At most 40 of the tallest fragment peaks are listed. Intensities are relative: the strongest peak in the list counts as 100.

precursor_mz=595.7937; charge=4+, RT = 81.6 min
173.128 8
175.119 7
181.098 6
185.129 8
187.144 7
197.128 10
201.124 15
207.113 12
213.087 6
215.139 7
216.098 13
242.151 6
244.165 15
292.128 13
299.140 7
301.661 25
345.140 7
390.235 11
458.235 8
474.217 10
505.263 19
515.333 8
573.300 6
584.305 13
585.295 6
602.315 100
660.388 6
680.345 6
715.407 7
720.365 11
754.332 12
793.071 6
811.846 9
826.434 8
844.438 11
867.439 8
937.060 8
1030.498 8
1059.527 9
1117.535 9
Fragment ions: 390.235 = y4, 505.263 = y5 +N[Deamidated], 602.315 = y6 +P, 301.661 = y6++, 715.407 = y7 +L, 844.438 = y8 +E, 1059.527 = y10 +SQ, 185.129 = b2 +LA, 242.151 = b3 +G, 573.300 = b6 +FSP, 720.365 = b7 +F, 867.439 = b8 +F, 1030.498 = b9 +Y, 584.305 = y6-H2O, 585.295 = y6-NH3, 826.434 = y8-H2O, 458.235 = b5-H2O, 213.087 = PN[Deamidated] internal, 216.098 = QS internal, 292.128 = YQ internal, 345.140 = SQE internal
Suggested sequence: LAGFSPFFYYQSQELPN[Deamidated]GSVK
Certainty: 0.98
Modifications: deamidation on N17
Formula: C113H158N24O33
Intensity explained: 64%
Bonds covered: 12 of 20
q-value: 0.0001
Source protein: Na(+)/H(+) exchange regulatory cofactor NHE-RF3 (PDZK1, Q3T0X8)
Taxon: Bos taurus
Order not fixed by the main ion series: L1-A2, F4-P6, Y10-Q11, S12-Q13, G18-K21

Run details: The specimen is from Bos taurus. The sample: strain: German Holstein; material: kidney cortex and medulla; medium: total mixed ration, 15% crude protein. Peptides were generated by digestion with trypsin. Instrument | Q Exactive HF.